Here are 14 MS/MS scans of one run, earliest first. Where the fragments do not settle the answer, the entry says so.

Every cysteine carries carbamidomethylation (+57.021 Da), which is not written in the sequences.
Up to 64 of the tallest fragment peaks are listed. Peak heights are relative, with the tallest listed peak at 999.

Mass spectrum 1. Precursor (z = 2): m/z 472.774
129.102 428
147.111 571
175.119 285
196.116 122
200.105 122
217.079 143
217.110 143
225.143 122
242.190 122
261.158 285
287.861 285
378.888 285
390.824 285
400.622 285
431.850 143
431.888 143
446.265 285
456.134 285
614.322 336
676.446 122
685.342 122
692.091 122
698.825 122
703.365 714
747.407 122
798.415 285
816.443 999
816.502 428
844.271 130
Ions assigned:
129.102 → y1-H2O
147.111 → y1
242.190 → b2
446.265 → y4
614.322 → b5
685.342 → y6-H2O
703.365 → y6
816.443 → y7
Match: KIEQDLAK 85%
Theoretical neutral mass: 943.5338 Da; Precursor neutral mass: 943.533 Da

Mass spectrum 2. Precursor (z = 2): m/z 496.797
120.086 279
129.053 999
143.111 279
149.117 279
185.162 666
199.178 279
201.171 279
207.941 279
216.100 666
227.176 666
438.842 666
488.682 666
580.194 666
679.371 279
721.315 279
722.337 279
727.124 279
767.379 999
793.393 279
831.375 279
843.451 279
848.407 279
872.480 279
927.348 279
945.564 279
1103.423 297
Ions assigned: -
Match: unidentified
Precursor neutral mass: 991.579 Da

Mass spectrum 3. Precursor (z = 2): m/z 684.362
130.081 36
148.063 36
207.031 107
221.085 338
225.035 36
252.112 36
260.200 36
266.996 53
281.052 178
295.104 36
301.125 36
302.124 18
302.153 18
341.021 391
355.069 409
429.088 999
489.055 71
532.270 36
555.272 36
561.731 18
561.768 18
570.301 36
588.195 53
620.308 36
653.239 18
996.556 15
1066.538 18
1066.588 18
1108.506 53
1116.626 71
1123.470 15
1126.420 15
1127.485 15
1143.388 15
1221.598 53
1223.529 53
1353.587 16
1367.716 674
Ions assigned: -
Match: unassigned
Precursor neutral mass: 1366.709 Da

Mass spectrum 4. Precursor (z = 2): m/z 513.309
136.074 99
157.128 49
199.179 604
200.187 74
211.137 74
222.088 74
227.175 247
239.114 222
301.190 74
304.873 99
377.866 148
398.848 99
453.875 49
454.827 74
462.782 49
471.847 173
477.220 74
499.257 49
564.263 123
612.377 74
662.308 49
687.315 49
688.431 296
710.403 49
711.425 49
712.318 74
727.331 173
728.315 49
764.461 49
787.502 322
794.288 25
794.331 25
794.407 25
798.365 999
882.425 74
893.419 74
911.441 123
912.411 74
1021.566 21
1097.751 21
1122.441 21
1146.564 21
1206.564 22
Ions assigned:
239.114 → b2
462.782 → y8++
688.431 → y6
764.461 → b7
787.502 → y7
Match: THVITVISR 80%
Precursor neutral mass: 1024.603 Da

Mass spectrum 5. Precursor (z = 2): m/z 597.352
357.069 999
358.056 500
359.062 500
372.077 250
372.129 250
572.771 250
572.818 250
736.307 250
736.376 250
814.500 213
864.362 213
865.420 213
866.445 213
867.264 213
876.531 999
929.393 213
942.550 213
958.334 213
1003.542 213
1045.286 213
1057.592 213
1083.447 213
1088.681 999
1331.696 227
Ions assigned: -
Match: not identified
Precursor neutral mass: 1192.689 Da

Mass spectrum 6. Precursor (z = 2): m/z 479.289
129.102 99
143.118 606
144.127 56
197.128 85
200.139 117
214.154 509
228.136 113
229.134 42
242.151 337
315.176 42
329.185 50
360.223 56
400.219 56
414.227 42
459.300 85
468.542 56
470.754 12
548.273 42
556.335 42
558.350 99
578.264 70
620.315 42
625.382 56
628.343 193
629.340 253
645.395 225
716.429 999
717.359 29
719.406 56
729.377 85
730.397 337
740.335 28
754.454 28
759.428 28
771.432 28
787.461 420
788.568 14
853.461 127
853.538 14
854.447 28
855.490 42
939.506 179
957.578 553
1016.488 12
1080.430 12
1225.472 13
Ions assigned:
129.102 → y1-H2O
200.139 → y2-H2O
214.154 → a2
242.151 → b2
400.219 → b4
645.395 → y6
716.429 → y7
957.578 → precursor
Match: IQASQVIAK 40%
Precursor neutral mass: 956.563 Da

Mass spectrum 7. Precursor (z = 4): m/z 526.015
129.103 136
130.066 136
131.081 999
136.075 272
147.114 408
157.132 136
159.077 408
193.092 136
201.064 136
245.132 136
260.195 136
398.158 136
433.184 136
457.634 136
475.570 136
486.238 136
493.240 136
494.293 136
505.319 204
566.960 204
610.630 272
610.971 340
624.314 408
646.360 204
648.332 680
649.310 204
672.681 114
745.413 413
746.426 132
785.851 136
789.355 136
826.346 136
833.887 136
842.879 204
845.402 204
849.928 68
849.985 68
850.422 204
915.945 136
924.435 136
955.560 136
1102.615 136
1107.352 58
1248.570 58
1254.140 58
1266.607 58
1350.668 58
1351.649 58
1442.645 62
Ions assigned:
129.103 → y1-H2O
131.081 → a2
147.114 → y1
159.077 → b2
245.132 → int. IM
260.195 → y2
486.238 → b5-H2O
494.293 → y8++
566.960 → y14+++
610.630 → y15+++
646.360 → y5
648.332 → y16+++
745.413 → y6
849.928 → y14++
Match: SAIMTHDDKDNKVAWEIK 90%
Theoretical neutral mass: 2100.0310 Da; Precursor neutral mass: 2100.031 Da

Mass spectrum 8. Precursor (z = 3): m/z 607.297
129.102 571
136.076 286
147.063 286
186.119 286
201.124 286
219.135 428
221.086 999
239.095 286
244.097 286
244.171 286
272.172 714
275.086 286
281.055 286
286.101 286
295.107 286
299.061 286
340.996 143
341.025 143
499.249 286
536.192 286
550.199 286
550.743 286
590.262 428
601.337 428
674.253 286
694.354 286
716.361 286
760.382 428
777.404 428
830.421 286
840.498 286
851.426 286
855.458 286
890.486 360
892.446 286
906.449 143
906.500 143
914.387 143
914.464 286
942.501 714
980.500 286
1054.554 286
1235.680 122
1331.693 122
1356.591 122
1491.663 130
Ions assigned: -
Match: none found
Precursor neutral mass: 1818.869 Da

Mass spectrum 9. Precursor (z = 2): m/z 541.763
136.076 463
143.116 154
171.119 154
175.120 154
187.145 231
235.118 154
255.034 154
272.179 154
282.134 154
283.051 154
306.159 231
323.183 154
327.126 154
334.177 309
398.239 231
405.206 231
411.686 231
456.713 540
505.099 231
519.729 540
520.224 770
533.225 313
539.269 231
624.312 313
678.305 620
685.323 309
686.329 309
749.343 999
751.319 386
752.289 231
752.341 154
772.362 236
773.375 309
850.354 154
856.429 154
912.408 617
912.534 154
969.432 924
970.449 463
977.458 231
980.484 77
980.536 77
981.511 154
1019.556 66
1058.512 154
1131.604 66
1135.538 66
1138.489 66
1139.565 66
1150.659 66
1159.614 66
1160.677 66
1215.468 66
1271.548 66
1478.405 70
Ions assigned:
136.076 → imm. Y
143.116 → a2
334.177 → b3
405.206 → b4
456.713 → y8++
678.305 → y6
749.343 → y7
912.408 → y8
969.432 → y9
Match: IGYAGDDFPK 30%
Precursor neutral mass: 1081.511 Da

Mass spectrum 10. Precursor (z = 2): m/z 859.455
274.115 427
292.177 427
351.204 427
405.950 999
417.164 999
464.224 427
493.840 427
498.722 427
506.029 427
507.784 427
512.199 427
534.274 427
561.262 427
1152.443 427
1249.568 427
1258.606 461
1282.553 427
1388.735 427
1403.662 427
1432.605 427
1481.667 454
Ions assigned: -
Match: none found
Precursor neutral mass: 1716.895 Da

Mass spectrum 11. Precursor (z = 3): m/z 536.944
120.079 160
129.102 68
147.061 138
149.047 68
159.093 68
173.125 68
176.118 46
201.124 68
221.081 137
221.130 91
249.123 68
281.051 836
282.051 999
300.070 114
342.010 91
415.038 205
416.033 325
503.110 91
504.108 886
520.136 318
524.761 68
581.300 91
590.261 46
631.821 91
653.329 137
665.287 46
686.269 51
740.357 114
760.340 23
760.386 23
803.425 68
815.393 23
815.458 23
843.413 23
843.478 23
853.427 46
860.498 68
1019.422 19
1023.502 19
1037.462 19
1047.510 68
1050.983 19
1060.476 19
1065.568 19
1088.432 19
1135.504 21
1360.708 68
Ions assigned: -
Match: unknown
Precursor neutral mass: 1607.810 Da

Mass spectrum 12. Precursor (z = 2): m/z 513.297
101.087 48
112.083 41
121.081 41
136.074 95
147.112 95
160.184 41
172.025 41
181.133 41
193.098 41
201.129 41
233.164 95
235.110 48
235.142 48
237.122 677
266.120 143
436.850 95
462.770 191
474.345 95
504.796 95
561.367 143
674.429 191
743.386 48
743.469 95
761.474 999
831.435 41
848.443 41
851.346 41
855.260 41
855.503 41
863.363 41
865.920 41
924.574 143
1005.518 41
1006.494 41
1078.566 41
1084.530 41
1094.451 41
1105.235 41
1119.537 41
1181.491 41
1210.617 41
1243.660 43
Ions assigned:
136.074 → imm. Y
147.112 → y1
237.122 → a2
462.770 → y8++
561.367 → y5
743.469 → y7-H2O
761.474 → y7
Match: TYSLSTLLK 45%
Precursor neutral mass: 1024.579 Da

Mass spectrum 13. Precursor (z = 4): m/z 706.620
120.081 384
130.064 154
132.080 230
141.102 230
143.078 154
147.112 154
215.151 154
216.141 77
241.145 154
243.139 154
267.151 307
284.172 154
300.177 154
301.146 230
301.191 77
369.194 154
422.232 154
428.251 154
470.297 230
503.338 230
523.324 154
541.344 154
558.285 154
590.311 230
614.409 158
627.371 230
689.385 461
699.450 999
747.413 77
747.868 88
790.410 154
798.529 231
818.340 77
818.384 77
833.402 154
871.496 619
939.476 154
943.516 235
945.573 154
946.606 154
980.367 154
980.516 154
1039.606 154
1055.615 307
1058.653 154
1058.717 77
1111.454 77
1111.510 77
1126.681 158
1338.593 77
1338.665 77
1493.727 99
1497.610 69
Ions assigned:
120.081 → imm. F
267.151 → a2
503.338 → y4
699.450 → y6
798.529 → y7
945.573 → y8
980.367 → b8-H2O
1058.653 → y9
1111.454 → b9
Match: FFTNEEDDLKVSENPIFVPVSLKR 90%
Theoretical neutral mass: 2822.4491 Da; Precursor neutral mass: 2822.451 Da

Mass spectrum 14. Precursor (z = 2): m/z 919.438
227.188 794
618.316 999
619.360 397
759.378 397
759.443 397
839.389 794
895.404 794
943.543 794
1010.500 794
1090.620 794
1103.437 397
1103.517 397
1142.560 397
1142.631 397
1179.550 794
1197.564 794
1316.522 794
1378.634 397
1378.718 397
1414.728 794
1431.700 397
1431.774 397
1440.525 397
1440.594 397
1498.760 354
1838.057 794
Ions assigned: -
Match: unassigned
Precursor neutral mass: 1836.861 Da

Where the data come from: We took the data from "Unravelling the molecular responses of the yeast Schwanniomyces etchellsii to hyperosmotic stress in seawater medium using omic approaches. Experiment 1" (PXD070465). Experimental condition: organism: Schwanniomyces etchellsii; strain: CECT 11406; material: yeast cells. The proteins had been digested by trypsin. Source instrument: TripleTOF 6600+.